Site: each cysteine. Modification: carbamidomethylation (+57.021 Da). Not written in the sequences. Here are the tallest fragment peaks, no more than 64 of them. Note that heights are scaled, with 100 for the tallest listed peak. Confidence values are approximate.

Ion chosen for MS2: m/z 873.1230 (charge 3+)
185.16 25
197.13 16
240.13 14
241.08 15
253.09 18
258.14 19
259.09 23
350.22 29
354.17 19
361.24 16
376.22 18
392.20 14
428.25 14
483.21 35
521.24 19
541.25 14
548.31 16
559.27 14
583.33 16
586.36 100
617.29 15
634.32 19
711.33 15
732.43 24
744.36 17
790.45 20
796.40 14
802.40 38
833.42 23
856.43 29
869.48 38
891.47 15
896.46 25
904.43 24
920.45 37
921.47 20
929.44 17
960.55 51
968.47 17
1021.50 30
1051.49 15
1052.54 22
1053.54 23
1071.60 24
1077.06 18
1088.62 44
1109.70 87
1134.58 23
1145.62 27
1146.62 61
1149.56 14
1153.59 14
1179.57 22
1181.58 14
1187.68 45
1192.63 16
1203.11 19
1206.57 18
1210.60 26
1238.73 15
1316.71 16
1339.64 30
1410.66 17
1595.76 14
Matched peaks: none made
Ranking: unidentified
Precursor neutral mass: 2616.347 Da

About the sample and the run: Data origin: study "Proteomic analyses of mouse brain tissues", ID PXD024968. Sample from Mus musculus. Proteolysis: trypsin. The spectra come from Q Exactive HF, and fragmentation was by HCD.